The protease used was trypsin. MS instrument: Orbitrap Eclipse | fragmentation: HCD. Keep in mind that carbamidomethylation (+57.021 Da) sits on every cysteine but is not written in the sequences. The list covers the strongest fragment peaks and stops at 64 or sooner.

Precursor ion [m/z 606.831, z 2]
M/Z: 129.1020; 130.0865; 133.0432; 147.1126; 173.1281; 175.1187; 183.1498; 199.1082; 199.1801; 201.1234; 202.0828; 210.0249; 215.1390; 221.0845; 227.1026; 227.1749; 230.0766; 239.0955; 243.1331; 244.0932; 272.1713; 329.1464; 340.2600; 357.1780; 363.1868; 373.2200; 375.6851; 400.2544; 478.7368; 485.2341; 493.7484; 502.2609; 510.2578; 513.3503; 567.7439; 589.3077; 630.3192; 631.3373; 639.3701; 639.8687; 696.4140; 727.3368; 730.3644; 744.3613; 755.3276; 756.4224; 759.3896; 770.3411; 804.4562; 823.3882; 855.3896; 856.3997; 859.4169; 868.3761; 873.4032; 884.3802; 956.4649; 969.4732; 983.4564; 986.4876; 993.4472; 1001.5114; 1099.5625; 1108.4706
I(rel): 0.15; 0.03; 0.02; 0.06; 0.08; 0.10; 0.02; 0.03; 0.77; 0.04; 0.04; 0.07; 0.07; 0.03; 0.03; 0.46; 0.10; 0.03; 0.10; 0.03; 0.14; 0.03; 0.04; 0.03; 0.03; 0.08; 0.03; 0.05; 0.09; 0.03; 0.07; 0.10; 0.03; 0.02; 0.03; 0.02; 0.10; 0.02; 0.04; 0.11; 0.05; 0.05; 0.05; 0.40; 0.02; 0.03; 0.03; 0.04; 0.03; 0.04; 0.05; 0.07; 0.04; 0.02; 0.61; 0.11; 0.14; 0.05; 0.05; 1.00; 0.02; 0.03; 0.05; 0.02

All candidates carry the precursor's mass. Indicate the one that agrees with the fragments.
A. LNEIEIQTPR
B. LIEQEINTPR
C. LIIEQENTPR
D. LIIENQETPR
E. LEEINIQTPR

D = LIIENQETPR. Matched b and y ions by option: 5 for A, 7 for B, 10 for C, 12 for D and 5 for E.

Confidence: 99%
Fragment matches: 175.1187 y1, 199.1082 int. TP, 199.1801 a2, 215.1390 int. IE-CO, 227.1749 b2, 243.1331 int. IE, 244.0932 int. EN, 272.1713 y2, 340.2600 b3, 357.1780 int. IEN, 373.2200 y3, 485.2341 y4-NH3, 493.7484 y8 2+, 502.2609 y4, 630.3192 y5, 727.3368 y6-NH3, 744.3613 y6, 855.3896 y7-H2O, 873.4032 y7, 986.4876 y8, 1099.5625 y9
Apparently also in the isolation window: NDVNMEFSEK [z=2] - 147.1126 y1, 230.0766 b2, 329.1464 b3, 363.1868 y3, 510.2578 y4, 770.3411 y6, 884.3802 y7